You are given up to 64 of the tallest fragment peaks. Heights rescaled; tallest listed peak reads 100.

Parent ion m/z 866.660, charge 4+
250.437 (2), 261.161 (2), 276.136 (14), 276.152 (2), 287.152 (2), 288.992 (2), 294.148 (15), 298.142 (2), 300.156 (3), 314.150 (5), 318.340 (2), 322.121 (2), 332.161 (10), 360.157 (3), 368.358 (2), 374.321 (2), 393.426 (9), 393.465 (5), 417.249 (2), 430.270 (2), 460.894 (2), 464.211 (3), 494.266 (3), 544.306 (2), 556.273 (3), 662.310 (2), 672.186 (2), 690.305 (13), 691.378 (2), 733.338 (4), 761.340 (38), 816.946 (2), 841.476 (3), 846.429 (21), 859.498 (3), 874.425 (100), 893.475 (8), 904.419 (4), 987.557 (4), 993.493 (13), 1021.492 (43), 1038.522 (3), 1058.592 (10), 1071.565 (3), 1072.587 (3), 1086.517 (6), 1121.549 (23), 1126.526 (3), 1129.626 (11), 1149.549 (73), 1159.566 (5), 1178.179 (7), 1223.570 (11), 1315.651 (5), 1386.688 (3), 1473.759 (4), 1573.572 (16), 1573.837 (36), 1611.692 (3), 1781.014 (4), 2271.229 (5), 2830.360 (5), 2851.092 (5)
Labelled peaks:
294.148	y2 +M[Oxidation]K
494.266	y4 +SI
1086.517	y9
1223.570	y10 +H
556.273	y15^3
464.211	b3 +FRC[Carbamidomethyl]
690.305	b5 +PE
761.340	b6 +A
874.425	b7 +L
1021.492	b8 +F
1149.549	b9 +Q
276.136	y2-H2O
430.270	y4-CH4SO
544.306	y5-CH4SO
691.378	y6-CH4SO
893.475	y8-CH4SO
287.152	b2-NH3
662.310	a5
846.429	a7
993.493	a8
261.161	internal LF
298.142	internal PEA
314.150	internal PSF-H2O
332.161	internal PSF
First choice: FRC[Carbamidomethyl]PEALFQPSFLGM[Oxidation]ESAGVHETTFNSIM[Oxidation]K (confidence 90%)
Modified residues: carbamidomethylation on C3, oxidation on M15 and oxidation on M29
Molecular formula: C153H231N39O47S3
Bonds covered: 11 of 29
Protein: Actin-2 (P53471)
Organism: Schistosoma mansoni

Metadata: Species: Schistosoma mansoni. Experimental condition: material: esophageal fragment; time: adult, 45 days after mouse infection. The proteins were cleaved with trypsin.